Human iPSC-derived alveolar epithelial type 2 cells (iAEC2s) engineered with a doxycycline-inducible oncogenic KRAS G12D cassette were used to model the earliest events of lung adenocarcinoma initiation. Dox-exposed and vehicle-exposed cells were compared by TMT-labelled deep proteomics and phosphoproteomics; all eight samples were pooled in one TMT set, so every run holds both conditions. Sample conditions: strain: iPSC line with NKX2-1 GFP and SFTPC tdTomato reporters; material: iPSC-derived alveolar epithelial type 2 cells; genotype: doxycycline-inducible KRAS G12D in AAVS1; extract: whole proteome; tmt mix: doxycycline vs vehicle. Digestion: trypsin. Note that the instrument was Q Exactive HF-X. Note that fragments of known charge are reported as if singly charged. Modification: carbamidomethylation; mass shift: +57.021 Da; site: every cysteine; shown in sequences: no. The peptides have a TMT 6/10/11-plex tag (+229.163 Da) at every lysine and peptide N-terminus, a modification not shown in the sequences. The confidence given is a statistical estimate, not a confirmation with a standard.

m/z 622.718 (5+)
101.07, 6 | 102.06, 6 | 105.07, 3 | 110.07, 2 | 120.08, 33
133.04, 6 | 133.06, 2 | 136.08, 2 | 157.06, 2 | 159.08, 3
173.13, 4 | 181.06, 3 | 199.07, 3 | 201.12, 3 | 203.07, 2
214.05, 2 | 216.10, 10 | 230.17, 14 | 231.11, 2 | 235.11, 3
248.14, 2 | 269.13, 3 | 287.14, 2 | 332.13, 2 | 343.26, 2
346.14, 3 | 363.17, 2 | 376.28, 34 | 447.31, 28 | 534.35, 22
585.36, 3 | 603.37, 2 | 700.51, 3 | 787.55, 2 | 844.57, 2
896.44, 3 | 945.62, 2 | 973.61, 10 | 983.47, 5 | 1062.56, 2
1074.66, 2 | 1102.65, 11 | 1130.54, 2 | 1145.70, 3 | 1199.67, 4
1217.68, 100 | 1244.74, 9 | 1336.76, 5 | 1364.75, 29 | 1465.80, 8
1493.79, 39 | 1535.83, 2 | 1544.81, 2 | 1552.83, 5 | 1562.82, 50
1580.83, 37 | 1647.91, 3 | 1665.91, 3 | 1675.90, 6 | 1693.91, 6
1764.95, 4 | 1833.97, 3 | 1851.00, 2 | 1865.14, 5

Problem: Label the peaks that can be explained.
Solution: Q immonium at 101.07, E immonium at 102.06, F immonium at 120.08, C(cam) immonium at 133.04, int(AS) at 159.08, int(SL-CO) at 173.13, int(SL) at 201.12, int(SD) at 203.07, int(SQ) at 216.10, whole tag at 230.17, int(FS) at 235.11, int(ASQ-H2O) at 269.13, int(ASQ) at 287.14, b1 at 343.26, int(SQF) at 363.17, y1 at 376.28, y2 at 447.31, y3 at 534.35, y4-H2O at 603.37, b2 at 700.51, b3 at 787.55, b4 at 844.57, y6 at 896.44, a5 at 945.62, b5 at 973.61, y7 at 983.47, a6 at 1074.66, b6 at 1102.65, y8 at 1130.54, b7-H2O at 1199.67, b7 at 1217.68, a8 at 1336.76, b8 at 1364.75, a9 at 1465.80, b9 at 1493.79, a10 at 1552.83, b10-H2O at 1562.82, b10 at 1580.83, a11 at 1665.91, b11-H2O at 1675.90, b11 at 1693.91, b12 at 1764.95, b13-H2O at 1833.97

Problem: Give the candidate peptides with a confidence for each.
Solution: IKSGEEDFESLASQFSDCSSAK
Assignment confidence: secure

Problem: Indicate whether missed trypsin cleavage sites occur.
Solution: Yes, 1: after K2.